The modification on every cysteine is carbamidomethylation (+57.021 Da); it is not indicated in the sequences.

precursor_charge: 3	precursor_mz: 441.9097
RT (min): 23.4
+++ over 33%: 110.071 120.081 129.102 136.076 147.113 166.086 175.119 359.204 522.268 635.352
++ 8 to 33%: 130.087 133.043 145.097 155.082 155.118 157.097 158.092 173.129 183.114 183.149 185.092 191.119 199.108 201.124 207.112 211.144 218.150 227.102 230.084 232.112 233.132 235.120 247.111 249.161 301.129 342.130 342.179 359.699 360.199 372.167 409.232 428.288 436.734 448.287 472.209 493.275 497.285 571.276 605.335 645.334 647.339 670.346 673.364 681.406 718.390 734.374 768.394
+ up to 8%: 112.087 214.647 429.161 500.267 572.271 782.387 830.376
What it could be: {"SPEDPEKLPIAK": "80%", "another sequence or form": "20%"}
Measured neutral mass: 1322.707 Da
Fragment ions:
m/z 129.102: y(1)-H2O+
m/z 130.087: y(1)-NH3+
m/z 147.113: y(1)+
m/z 157.097: a(2)+
m/z 185.092: b(2)+
m/z 201.124: y(2)-NH3+
m/z 214.647: y(4)++
m/z 218.150: y(2)+
m/z 428.288: y(4)+
m/z 429.161: b(4)+
m/z 448.287: y(8)++
m/z 497.285: y(9)-NH3++

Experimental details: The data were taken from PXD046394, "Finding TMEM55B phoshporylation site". Biological source: Homo sapiens. Experimental condition: strain: U2OS; material: cells; genotype: TMEM55B wild type-GFP expression (adenovirus); treatment: sodium arsenite; dose: 300 µM; time: 2 h; extract: GFP pull-down, gel band, chymotrypsin digest. Mass spectrometer Orbitrap Fusion Lumos, fragmentation HCD.